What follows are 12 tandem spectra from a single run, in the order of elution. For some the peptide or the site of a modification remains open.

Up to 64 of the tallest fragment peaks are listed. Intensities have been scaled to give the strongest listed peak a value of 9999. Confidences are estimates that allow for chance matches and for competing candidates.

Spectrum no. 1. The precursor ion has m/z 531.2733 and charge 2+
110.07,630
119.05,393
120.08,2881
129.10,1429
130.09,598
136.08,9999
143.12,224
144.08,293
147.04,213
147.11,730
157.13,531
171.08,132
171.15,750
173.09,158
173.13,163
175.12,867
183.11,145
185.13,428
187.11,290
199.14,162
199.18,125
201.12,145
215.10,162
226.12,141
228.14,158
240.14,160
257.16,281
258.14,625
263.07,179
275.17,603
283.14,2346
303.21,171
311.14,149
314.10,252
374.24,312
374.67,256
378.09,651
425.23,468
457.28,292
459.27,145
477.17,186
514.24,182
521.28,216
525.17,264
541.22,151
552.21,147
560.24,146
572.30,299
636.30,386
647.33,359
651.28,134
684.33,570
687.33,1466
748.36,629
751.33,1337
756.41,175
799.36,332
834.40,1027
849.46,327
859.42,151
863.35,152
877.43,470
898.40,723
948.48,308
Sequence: LAETGMNVAR [strong]
Precursor mass error: -1.4 ppm
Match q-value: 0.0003
Order taken from the database: L1-A2, E3-T4, G5-M6, N7-A9
Fragment ions: 157.13 -> a2, 175.12 -> y1, 185.13 -> b2, 459.27 -> y4, 647.33 -> y6, 799.36 -> b8-NH3, 859.42 -> y8-H2O, 877.43 -> y8

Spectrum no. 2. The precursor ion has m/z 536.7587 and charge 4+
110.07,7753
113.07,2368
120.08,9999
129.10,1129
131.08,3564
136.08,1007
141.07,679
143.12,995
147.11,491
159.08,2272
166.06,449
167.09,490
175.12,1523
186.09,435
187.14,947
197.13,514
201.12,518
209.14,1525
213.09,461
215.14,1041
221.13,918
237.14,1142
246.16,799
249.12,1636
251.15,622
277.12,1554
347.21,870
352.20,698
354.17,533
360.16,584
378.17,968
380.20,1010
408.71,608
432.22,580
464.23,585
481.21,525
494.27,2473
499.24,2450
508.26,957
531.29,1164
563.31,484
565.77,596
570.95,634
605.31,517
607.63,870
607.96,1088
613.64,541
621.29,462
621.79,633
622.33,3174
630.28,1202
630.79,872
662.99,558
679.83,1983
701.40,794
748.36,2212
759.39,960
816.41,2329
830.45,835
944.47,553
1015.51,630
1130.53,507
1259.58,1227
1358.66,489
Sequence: GTFETIHVEDAQGHQFATR [very strong]
Precursor mass error: -1.2 ppm
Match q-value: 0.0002
Protein: 40S ribosomal protein S4 (CFC21_005863, A0A9R1DL88)
Order taken from the database: G1-T2, E4-I6, A17-T18
Fragment ions: 110.07 -> immonium H, 120.08 -> immonium F, 131.08 -> a2, 141.07 -> b2-H2O, 159.08 -> b2, 175.12 -> y1, 187.14 -> int. TI-CO, 197.13 -> int. TI-H2O, 209.14 -> int. HV-CO, 215.14 -> int. TI, 221.13 -> int. TF-CO, 237.14 -> int. HV, 249.12 -> int. TF, 251.15 -> int. IH, 277.12 -> int. FE, 347.21 -> y3, 352.20 -> int. TIH, 360.16 -> int. TFE-H2O, 378.17 -> int. TFE, 380.20 -> y6 2+, 408.71 -> y7 2+, 464.23 -> y8-NH3 2+, 494.27 -> y4, 499.24 -> y13 3+, 508.26 -> y9 2+, 565.77 -> y10 2+, 605.31 -> y5-NH3, 613.64 -> y16 3+, 621.29 -> y11-H2O 2+, 621.79 -> y11-NH3 2+, 622.33 -> y5, 679.83 -> y12 2+, 748.36 -> y13 2+, 759.39 -> y6, 816.41 -> y7, 944.47 -> y8, 1015.51 -> y9, 1130.53 -> y10, 1259.58 -> y11, 1358.66 -> y12

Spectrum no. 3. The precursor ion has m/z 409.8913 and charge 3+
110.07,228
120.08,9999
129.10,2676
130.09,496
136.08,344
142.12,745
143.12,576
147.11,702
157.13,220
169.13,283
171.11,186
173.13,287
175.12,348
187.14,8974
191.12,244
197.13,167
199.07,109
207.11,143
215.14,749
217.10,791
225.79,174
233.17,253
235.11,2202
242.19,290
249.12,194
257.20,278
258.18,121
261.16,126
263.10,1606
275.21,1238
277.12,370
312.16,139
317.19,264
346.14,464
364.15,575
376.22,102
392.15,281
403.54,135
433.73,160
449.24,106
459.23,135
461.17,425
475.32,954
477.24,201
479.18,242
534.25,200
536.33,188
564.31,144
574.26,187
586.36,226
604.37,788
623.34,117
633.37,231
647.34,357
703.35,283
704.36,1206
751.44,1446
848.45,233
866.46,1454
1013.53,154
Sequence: TIFDFESIKK [very strong]
Precursor mass error: -2.1 ppm
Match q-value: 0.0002
Order taken from the database: T1-I2, S7-I8
Fragment ions: 120.08 -> immonium F, 129.10 -> y1-H2O, 130.09 -> y1-NH3, 147.11 -> y1, 187.14 -> a2, 197.13 -> b2-H2O, 215.14 -> b2, 233.17 -> int. IF-CO, 235.11 -> int. FD-CO, 242.19 -> int. IK, 249.12 -> int. FE-CO, 257.20 -> y2-H2O, 258.18 -> y2-NH3, 261.16 -> int. IF, 263.10 -> int. FD, 275.21 -> y2, 277.12 -> int. FE, 346.14 -> int. FES-H2O, 364.15 -> int. FES, 376.22 -> y6 2+, 392.15 -> int. DFE, 433.73 -> y7 2+, 449.24 -> a4, 459.23 -> b4-H2O, 475.32 -> y4, 477.24 -> b4, 586.36 -> y5-H2O, 604.37 -> y5, 751.44 -> y6, 848.45 -> y7-H2O, 866.46 -> y7, 1013.53 -> y8

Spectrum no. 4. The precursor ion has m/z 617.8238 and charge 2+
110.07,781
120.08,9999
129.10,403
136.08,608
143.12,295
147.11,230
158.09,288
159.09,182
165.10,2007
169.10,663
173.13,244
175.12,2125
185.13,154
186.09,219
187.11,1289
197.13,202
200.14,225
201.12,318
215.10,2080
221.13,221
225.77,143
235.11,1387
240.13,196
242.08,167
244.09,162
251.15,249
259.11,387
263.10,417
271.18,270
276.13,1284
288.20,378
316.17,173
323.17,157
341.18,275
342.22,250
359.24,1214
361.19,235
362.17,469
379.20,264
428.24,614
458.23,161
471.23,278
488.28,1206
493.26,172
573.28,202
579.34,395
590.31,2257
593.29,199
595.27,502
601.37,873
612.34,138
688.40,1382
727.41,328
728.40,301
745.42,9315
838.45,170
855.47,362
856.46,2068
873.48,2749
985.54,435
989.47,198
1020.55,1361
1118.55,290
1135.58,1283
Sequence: VDFQGSIEAIR [very strong]
Precursor mass error: -1.9 ppm
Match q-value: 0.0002
Order taken from the database: none
Fragment ions: 120.08 -> immonium F, 158.09 -> y1-NH3, 173.13 -> int. SI-CO, 175.12 -> y1, 185.13 -> int. AI, 186.09 -> int. QG, 187.11 -> a2, 201.12 -> int. SI, 215.10 -> b2, 235.11 -> int. DF-CO, 263.10 -> int. DF, 271.18 -> y2-NH3, 276.13 -> int. FQ, 288.20 -> y2, 342.22 -> y3-NH3, 359.24 -> y3, 362.17 -> b3, 428.24 -> y8-H2O 2+, 488.28 -> y4, 601.37 -> y5, 688.40 -> y6, 727.41 -> y7-H2O, 745.42 -> y7, 855.47 -> y8-H2O, 856.46 -> y8-NH3, 873.48 -> y8, 1020.55 -> y9, 1118.55 -> y10-NH3, 1135.58 -> y10

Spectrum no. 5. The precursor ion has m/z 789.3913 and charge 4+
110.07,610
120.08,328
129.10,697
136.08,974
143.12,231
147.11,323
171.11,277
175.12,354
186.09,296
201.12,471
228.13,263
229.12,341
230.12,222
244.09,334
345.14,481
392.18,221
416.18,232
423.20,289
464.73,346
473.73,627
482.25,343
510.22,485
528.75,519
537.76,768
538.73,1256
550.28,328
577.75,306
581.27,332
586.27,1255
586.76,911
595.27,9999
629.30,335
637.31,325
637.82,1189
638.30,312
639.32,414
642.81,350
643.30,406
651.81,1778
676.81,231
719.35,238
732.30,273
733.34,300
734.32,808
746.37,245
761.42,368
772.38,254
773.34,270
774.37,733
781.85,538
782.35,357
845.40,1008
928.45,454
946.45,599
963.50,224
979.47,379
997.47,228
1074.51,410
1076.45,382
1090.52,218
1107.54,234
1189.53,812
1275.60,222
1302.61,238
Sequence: IM(ox)IHQPLGGAQGQETDLEIQANEMLHHK [weak]
Fragment ions: 110.07 -> immonium H, 129.10 -> y1-H2O, 147.11 -> y1, 482.25 -> b9 2+, 639.32 -> b5, 719.35 -> b6-NH3, 963.50 -> b9, 979.47 -> y8, 1090.52 -> y9-NH3, 1107.54 -> y9, 1302.61 -> b24-NH3 2+

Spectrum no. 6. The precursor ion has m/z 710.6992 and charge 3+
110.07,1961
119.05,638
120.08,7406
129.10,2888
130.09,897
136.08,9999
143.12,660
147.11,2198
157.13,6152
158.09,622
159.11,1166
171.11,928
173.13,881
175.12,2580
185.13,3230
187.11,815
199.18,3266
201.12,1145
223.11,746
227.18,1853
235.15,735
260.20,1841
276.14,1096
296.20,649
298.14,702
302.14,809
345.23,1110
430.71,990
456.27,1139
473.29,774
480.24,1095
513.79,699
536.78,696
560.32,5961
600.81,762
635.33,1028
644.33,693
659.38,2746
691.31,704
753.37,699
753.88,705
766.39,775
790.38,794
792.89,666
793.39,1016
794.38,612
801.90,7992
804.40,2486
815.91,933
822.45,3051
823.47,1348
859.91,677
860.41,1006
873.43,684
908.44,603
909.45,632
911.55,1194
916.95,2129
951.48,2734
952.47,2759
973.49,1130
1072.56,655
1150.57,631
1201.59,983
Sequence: LLSVDPSNYDDAPIEGIRR [strong]
Precursor mass error: +0.2 ppm
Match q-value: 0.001
Order taken from the database: S3-D5, S7-D10, A12-R18
Fragment ions: 136.08 -> immonium Y, 158.09 -> y1-NH3, 175.12 -> y1, 199.18 -> a2, 227.18 -> b2, 296.20 -> b3-H2O, 302.14 -> int. SVD, 456.27 -> y8 2+, 513.79 -> y9 2+, 644.33 -> y11-NH3 2+, 753.37 -> y13 2+, 753.88 -> y13 2+ iso1, 792.89 -> y14-H2O 2+, 793.39 -> y14-NH3 2+, 801.90 -> y14 2+, 823.47 -> y7-NH3, 911.55 -> y8, 952.47 -> y17 2+

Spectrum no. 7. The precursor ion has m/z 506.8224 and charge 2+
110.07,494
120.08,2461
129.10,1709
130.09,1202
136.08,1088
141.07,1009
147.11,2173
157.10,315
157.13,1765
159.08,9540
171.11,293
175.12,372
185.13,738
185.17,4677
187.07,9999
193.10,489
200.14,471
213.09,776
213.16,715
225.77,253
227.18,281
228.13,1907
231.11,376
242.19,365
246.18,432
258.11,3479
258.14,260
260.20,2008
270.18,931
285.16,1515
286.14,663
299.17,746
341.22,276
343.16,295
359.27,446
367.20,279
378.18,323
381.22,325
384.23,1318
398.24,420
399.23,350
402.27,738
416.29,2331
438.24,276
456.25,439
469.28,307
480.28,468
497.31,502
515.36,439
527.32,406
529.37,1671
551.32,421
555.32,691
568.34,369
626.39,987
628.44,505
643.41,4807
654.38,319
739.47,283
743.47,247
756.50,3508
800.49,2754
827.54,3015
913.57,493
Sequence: VIGDLIGVVK [very strong]
Precursor mass error: -2.5 ppm
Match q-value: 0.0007
Order taken from the database: V1-I2, G7-V8
Fragment ions: 129.10 -> y1-H2O, 130.09 -> y1-NH3, 147.11 -> y1, 185.17 -> a2, 213.16 -> b2, 242.19 -> a3, 246.18 -> y2, 270.18 -> b3, 367.20 -> b4-H2O, 402.27 -> y4, 480.28 -> b5-H2O, 515.36 -> y5, 628.44 -> y6, 743.47 -> y7, 800.49 -> y8

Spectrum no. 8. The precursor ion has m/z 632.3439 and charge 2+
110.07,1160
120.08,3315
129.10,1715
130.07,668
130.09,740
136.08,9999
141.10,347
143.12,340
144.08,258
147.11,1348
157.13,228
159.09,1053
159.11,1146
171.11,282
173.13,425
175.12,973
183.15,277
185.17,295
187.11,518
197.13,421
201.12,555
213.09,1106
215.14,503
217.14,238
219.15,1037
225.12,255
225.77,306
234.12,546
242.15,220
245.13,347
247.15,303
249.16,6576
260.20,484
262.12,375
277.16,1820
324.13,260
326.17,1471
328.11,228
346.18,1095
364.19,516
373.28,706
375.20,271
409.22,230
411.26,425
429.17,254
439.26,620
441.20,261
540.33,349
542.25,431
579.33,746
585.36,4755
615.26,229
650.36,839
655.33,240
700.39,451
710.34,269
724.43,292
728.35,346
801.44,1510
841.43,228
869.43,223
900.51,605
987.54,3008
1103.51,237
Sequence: YLSVTDPDLLK [very strong]
Precursor mass error: -2.0 ppm
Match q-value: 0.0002
Order taken from the database: Y1-L2, P7-D8
Fragment ions: 129.10 -> y1-H2O, 130.09 -> y1-NH3, 136.08 -> immonium Y, 147.11 -> y1, 159.11 -> int. SV-CO, 173.13 -> int. LS-CO, 187.11 -> int. SV, 201.12 -> int. LS, 213.09 -> int. DP, 249.16 -> a2, 260.20 -> y2, 277.16 -> b2, 326.17 -> int. PDL, 328.11 -> int. DPD, 346.18 -> b3-H2O, 364.19 -> b3, 373.28 -> y3, 439.26 -> int. PDLL, 441.20 -> int. DPDL, 585.36 -> y5, 700.39 -> y6, 801.44 -> y7, 900.51 -> y8, 987.54 -> y9

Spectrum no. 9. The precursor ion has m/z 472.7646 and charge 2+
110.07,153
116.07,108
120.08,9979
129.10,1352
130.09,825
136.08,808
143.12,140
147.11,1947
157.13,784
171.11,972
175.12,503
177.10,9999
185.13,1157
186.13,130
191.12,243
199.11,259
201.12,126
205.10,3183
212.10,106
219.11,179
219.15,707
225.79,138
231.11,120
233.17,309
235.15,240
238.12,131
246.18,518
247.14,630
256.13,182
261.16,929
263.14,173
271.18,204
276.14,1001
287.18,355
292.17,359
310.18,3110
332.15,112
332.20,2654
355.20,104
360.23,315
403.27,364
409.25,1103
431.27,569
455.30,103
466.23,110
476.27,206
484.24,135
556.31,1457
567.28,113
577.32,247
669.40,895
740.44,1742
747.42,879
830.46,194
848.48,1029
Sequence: GFALFVYK [very strong]
Precursor mass error: -2.2 ppm
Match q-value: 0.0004
Order taken from the database: G1-F2
Fragment ions: 120.08 -> immonium F, 129.10 -> y1-H2O, 130.09 -> y1-NH3, 136.08 -> immonium Y, 147.11 -> y1, 157.13 -> int. AL-CO, 177.10 -> a2, 185.13 -> int. AL, 191.12 -> int. FA-CO, 205.10 -> b2, 219.11 -> int. FA, 219.15 -> int. FV-CO, 233.17 -> int. LF-CO, 235.15 -> int. VY-CO, 247.14 -> int. FV, 261.16 -> int. LF, 263.14 -> int. VY, 276.14 -> b3, 292.17 -> y2-H2O, 310.18 -> y2, 332.20 -> int. FAL, 360.23 -> int. LFV, 409.25 -> y3, 431.27 -> int. ALFV, 556.31 -> y4, 669.40 -> y5, 740.44 -> y6

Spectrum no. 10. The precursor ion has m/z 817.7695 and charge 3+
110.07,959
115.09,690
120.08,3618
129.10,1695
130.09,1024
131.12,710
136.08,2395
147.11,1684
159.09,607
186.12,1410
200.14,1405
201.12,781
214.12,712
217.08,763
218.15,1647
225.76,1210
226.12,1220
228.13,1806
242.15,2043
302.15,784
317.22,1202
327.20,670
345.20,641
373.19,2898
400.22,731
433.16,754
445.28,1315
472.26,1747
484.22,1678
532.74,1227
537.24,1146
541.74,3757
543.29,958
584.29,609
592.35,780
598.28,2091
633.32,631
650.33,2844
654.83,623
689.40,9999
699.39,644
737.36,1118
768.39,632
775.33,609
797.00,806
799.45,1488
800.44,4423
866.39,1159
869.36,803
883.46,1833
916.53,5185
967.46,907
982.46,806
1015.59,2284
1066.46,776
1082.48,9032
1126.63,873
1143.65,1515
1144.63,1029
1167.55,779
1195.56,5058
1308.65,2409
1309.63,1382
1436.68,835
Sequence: NVGHEISETDLLQVVQPFGAVAK [very strong]
Precursor mass error: +2.5 ppm
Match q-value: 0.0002
Order taken from the database: N1-V2, G3-E5, V15-Q16, G19-A20
Fragment ions: 110.07 -> immonium H, 120.08 -> immonium F, 129.10 -> y1-H2O, 130.09 -> y1-NH3, 147.11 -> y1, 186.12 -> a2, 200.14 -> y2-H2O, 201.12 -> y2-NH3, 214.12 -> b2, 217.08 -> int. SE, 218.15 -> y2, 226.12 -> int. QP, 228.13 -> int. QV, 242.15 -> int. LQ, 302.15 -> int. PFG, 317.22 -> y3, 327.20 -> int. QVV, 345.20 -> y7 2+, 373.19 -> int. QPF, 433.16 -> int. SETD, 445.28 -> y5, 472.26 -> int. VQPF, 484.22 -> b9 2+, 532.74 -> b10-H2O 2+, 537.24 -> b5, 541.74 -> b10 2+, 543.29 -> int. PFGAVA, 592.35 -> y6, 598.28 -> b11 2+, 650.33 -> b6, 654.83 -> b12 2+, 689.40 -> y7, 737.36 -> b7, 768.39 -> b14 2+, 800.44 -> y8-NH3, 866.39 -> b8, 916.53 -> y9, 967.46 -> b9, 1015.59 -> y10, 1082.48 -> b10, 1126.63 -> y11-NH3, 1143.65 -> y11, 1195.56 -> b11, 1308.65 -> b12

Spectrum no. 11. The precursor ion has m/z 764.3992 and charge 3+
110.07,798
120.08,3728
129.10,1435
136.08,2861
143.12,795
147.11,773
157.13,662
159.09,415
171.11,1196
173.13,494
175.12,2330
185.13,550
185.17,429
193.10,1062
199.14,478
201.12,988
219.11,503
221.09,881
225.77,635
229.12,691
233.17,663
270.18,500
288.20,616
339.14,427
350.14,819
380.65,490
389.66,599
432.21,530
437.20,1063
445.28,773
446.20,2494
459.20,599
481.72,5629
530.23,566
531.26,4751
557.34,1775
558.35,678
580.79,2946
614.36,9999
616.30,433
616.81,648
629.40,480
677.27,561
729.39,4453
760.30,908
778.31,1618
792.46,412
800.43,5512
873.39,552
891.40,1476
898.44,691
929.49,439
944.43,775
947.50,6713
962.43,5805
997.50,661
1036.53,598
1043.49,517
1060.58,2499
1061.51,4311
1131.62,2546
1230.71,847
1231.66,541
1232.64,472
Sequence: M(ox)PDVAM(ox)TLAVVALFADGPTAIR [strong]
Precursor mass error: +2.5 ppm
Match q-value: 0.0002
Order taken from the database: M1-A5, P18-A20
Fragment ions: 120.08 -> immonium F, 143.12 -> int. VA-CO, 157.13 -> int. LA-CO, 171.11 -> int. VA, 175.12 -> y1, 185.13 -> int. LA, 199.14 -> int. VV, 219.11 -> int. FA, 270.18 -> int. AVV, 288.20 -> y2, 530.23 -> b5, 557.34 -> y5, 614.36 -> y6, 677.27 -> b6, 729.39 -> y7, 760.30 -> b7-H2O, 778.31 -> b7, 800.43 -> y8, 873.39 -> b8-H2O, 891.40 -> b8, 898.44 -> b9-CH4SO, 929.49 -> y9-H2O, 944.43 -> b9-H2O, 947.50 -> y9, 962.43 -> b9, 997.50 -> b10-CH4SO, 1043.49 -> b10-H2O, 1060.58 -> y10, 1061.51 -> b10, 1131.62 -> y11

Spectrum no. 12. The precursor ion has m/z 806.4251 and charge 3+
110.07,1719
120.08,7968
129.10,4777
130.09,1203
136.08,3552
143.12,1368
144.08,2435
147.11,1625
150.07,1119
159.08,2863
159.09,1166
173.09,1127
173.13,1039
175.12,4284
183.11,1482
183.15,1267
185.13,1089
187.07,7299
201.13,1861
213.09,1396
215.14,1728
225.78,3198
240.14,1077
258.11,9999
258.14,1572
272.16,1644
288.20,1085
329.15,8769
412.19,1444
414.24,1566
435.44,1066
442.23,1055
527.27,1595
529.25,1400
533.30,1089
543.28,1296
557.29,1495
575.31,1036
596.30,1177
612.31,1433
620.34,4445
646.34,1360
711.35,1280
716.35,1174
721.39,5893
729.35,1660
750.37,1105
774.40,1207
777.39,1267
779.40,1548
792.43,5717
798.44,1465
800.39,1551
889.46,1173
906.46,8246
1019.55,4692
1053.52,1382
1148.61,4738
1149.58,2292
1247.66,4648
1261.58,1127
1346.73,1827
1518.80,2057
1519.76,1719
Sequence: DAAALTADAVTAVVELNATSSTAVR [very strong]
Precursor mass error: +3.7 ppm
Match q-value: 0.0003
Protein: VWFA domain-containing protein (CFC21_095037, A0A9R1LPB3)
Order taken from the database: D1-A2, A7-D8, T11-A12, S21-V24
Fragment ions: 159.08 -> a2, 173.09 -> int. TA, 175.12 -> y1, 185.13 -> int. AL, 187.07 -> b2, 215.14 -> int. LT, 258.11 -> b3, 272.16 -> int. AVT, 329.15 -> b4, 414.24 -> a5, 442.23 -> b5, 533.30 -> y5, 543.28 -> b6, 596.30 -> b7-H2O, 620.34 -> y6, 721.39 -> y7, 729.35 -> b8, 774.40 -> y8-H2O, 792.43 -> y8, 800.39 -> b9, 906.46 -> y9, 1019.55 -> y10, 1053.52 -> b12-H2O, 1148.61 -> y11, 1247.66 -> y12, 1346.73 -> y13, 1518.80 -> y15

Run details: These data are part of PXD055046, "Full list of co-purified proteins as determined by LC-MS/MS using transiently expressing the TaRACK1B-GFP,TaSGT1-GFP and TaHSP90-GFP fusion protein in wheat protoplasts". Sample from Triticum aestivum. Sample conditions: material: protoplasts; genotype: transient expression of TaSGT1-GFP; treatment: bait TaSGT1-GFP; time: 16 h after transfection; extract: immunoprecipitation eluate. Enzyme: trypsin. The fragments were produced by HCD.